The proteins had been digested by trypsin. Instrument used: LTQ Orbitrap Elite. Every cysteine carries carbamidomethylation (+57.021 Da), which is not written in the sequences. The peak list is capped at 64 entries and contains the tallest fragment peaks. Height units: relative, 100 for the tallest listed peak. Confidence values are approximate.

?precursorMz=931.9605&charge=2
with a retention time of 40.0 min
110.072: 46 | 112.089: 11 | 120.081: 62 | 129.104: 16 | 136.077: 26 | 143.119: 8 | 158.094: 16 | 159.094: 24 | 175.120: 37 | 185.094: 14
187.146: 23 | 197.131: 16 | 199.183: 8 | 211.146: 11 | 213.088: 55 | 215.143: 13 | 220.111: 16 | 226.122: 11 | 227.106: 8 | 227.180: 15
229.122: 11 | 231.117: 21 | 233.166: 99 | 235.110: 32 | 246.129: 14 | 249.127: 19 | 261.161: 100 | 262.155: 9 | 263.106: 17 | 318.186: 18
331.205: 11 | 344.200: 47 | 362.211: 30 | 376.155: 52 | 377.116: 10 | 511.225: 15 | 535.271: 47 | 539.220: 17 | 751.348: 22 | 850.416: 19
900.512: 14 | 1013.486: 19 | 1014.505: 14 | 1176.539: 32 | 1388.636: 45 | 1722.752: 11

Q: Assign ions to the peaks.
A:
112.089	immonium R-NH3
120.081	immonium F
136.077	immonium Y
158.094	y1-NH3
175.120	y1
185.094	internal PD-CO
187.146	internal TL-CO
197.131	internal TL-H2O
211.146	internal LP
213.088	internal PD
215.143	internal TL
231.117	internal FT-H2O
233.166	a2
249.127	internal FT
261.161	b2
262.155	y2
344.200	b3-H2O
362.211	b3
376.155	internal PDY
377.116	internal TDC
535.271	y4
539.220	internal PDYY
751.348	y6
850.416	y7
1013.486	y8
1176.539	y9
1388.636	y11

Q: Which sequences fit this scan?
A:
1. LFTLPDYYVTDCISR, confident, 99%

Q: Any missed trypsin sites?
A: The peptide contains none.

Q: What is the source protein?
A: NADH-ubiquinone oxidoreductase 75 kDa subunit, mitochondrial (CSKR_102088, A0A419PMB0, Clonorchis sinensis), residues 736 to 750; the same sequence is also encoded elsewhere (other genes: 1).

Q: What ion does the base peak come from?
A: Ion: b2. m/z: 261.161. Corresponds to the first 2 residues (LF), charge 1+.

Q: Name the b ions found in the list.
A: b2 and b3.